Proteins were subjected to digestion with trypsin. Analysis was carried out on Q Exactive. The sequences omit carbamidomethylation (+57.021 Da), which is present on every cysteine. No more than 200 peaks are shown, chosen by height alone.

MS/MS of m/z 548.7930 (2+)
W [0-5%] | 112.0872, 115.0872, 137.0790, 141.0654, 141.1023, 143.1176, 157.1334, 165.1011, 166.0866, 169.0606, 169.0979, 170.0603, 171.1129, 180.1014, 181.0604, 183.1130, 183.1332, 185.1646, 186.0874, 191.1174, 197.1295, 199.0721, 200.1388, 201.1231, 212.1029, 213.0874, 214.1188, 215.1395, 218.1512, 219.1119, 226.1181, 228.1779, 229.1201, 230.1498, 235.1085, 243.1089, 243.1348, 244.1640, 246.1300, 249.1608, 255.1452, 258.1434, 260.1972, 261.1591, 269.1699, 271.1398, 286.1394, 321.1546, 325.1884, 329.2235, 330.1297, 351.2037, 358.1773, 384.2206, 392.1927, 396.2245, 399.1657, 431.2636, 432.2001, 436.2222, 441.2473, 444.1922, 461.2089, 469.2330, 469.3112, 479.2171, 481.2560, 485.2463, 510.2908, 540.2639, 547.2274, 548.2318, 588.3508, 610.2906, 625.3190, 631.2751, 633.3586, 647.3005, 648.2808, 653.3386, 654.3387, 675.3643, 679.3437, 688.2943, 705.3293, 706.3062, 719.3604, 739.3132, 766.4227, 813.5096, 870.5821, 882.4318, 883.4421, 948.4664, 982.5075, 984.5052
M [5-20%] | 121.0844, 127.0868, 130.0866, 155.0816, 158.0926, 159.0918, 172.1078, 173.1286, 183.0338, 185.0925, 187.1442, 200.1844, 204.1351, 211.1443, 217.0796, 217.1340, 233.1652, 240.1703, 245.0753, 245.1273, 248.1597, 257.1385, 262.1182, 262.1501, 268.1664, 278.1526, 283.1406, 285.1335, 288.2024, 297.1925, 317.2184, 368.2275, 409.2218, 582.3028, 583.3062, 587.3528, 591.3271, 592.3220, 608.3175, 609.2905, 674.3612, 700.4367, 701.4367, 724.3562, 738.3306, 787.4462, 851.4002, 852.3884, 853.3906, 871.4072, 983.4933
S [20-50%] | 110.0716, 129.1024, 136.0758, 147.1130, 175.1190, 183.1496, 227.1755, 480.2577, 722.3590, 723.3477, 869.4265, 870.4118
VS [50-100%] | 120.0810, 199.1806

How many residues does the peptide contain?
A total of 9 residues.

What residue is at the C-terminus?
It is arginine (R).

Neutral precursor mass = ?
The value is 1095.571 Da, the product of (m/z − 1.00728) and 2.

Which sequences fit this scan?
ILFNEAFSR (almost certain)

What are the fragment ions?
- y1, 175.1190
- y2, 262.1501
- y3, 409.2218
- y4, 480.2577
- y5, 609.2905
- y6, 723.3477
- y7, 870.4118
- y8, 983.4933
- b2, 227.1755
- y1-NH3, 158.0926
- y2-NH3, 245.1273
- y3-NH3, 392.1927
- y6-H2O, 705.3293
- y6-NH3, 706.3062
- y7-H2O, 852.3884
- a2, 199.1806
- int AF-CO, 191.1174
- int AF, 219.1119
- int LF-CO, 233.1652
- int FS, 235.1085
- int LF, 261.1591
- int FN, 262.1182
- R-NH3 immonium, 112.0872
- F immonium, 120.0810
- F immonium iso1, 121.0844
- a2 iso1, 200.1844
- b2 iso1, 228.1779
- y2-NH3 iso1, 246.1300
- y5 iso1, 610.2906
- y6 iso1, 724.3562
- y7-H2O iso1, 853.3906
- y8 iso1, 984.5052

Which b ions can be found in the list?
b2.